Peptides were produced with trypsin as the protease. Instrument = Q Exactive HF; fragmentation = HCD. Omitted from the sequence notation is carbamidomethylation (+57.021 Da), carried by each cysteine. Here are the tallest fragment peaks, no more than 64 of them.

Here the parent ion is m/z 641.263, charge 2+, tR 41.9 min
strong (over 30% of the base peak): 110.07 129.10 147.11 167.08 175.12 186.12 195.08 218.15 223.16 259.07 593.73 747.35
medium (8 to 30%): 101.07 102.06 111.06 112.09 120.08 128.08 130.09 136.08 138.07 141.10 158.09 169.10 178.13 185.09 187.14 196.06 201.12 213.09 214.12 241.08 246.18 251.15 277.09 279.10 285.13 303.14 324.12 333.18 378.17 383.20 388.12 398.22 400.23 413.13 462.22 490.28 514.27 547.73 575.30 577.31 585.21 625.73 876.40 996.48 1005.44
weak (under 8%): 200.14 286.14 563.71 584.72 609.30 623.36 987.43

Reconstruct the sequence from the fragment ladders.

Converting the precursor at m/z 641.263 (2+) to neutral mass gives 1280.511 Da.

From the C-terminus, the y series, with water plus one proton (19.018) as its origin:
y1 147.11: +128.09 = K
y2 218.15: +71.04 = A
y3 333.18: +115.03 = D
y4 462.22: +129.04 = E
y5 575.30: +113.08 = L/I
y7 747.35: +172.05 = a gap, perhaps D + G
y8 876.40: +129.05 = E
y9 1005.44: +129.04 = E
MH+ exceeds the last y ion by 276.08, corresponding to a gap, perhaps E + M(+15.99)

Partial sequence: (276.08 Da)EE(172.05 Da)LEDAK. Read L as L or I.

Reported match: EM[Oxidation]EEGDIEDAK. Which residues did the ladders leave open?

The gap of 276.08 is EM[Oxidation], calculated 276.078.
The gap of 172.05 is GD, calculated 172.048.
Calculated mass 1280.508 Da; observed 1280.511 Da.

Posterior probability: 99%
Annotated peaks: 102.06 a1+ | 129.10 y1-H2O+ | 130.09 y1-NH3+ | 147.11 y1+ | 200.14 y2-H2O+ | 201.12 y2-NH3+ | 213.09 b2-CH4SO+ | 218.15 y2+ | 259.07 b2-H2O+ | 277.09 b2+ | 286.14 internal-GDI | 333.18 y3+ | 388.12 b3-H2O+ | 462.22 y4+ | 575.30 y5+ | 747.35 y7+ | 876.40 y8+ | 987.43 y9-H2O+ | 1005.44 y9+